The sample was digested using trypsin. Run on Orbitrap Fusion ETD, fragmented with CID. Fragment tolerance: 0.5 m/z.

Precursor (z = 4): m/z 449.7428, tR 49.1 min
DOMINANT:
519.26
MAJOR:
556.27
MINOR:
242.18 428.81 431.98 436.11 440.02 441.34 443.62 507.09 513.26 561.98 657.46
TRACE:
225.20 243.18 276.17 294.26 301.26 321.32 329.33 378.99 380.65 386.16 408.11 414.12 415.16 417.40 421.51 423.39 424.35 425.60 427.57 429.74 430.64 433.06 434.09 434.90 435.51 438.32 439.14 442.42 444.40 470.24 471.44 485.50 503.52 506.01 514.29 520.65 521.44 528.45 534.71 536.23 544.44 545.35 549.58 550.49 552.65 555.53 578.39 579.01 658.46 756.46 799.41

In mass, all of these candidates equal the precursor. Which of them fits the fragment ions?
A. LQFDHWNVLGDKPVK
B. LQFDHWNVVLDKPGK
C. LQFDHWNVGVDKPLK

The peptide is LQFDHWNVVLDKPGK (B).

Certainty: almost certain, 99%
Interpreted peaks: {"y13(3+)": 519.26, "y14(3+) or b9-NH3(2+)": 561.98, "y13-H2O(3+)": 513.26, "b2": 242.18, "y6": 657.46, "y5": 544.44, "y6 isotope": 658.46, "b2-NH3": 225.20, "y10(2+)": 578.39}